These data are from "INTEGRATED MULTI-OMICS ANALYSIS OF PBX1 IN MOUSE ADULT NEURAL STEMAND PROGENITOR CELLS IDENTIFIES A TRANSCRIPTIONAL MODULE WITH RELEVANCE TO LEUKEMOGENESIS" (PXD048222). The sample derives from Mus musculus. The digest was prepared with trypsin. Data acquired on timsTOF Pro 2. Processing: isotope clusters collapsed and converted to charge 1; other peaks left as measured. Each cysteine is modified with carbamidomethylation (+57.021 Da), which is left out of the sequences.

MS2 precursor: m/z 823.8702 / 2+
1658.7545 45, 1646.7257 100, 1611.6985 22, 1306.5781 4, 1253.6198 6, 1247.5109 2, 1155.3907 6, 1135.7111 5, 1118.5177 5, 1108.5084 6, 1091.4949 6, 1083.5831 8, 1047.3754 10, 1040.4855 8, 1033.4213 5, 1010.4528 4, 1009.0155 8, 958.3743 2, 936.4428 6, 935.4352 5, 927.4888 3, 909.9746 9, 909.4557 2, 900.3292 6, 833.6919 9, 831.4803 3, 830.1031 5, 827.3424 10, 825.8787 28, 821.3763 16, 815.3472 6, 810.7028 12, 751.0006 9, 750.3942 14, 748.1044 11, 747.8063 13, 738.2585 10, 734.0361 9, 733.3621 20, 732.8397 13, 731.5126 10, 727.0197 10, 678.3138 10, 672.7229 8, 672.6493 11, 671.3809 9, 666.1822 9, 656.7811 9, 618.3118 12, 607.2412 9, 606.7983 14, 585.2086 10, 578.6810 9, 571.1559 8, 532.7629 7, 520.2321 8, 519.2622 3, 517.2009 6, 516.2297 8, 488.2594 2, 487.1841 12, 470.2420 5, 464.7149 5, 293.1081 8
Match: YETM[Oxidation]QCFALSQPR - high, 90%
Modifications: oxidation on M4
Monoisotopic mass: 1645.7229 Da
Share of listed intensity explained: 21%
Backbone bonds with an ion: 4 of 12
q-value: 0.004
Protein: Nuclear receptor coactivator 3 (Ncoa3, O09000)
Species: Mus musculus
Assignments:
ion	m/z
y6	671.3809
b2	293.1081
b8	1047.3754
b10	1247.5109
y4-NH3	470.2420
prec-NH3^2	815.3472
prec	1646.7257